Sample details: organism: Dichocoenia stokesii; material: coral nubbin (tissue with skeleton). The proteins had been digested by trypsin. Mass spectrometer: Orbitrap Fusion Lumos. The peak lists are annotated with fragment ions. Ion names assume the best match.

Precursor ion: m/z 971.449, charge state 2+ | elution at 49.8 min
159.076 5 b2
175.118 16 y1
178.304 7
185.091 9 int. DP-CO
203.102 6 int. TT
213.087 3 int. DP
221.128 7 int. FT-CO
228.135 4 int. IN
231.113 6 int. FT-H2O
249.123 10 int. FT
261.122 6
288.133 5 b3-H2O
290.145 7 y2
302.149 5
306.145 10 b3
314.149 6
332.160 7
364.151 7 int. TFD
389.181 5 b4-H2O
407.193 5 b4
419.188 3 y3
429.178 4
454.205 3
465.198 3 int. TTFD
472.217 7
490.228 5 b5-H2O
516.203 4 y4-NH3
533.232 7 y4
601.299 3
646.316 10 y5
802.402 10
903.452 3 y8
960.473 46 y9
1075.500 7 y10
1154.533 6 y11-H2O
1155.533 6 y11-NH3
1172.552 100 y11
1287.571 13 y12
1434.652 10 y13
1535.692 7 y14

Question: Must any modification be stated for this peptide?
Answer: The answer is no.

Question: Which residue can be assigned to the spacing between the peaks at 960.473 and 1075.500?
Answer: The spacing comes out at 115.027. That corresponds to aspartate (D), residue mass 115.027.

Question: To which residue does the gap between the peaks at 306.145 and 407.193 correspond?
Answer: The spacing comes out at 101.048. That corresponds to threonine (T), residue mass 101.048.

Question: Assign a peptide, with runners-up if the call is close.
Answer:
#1 SAFTTFDPDGSGIINEDR (prob. 99%)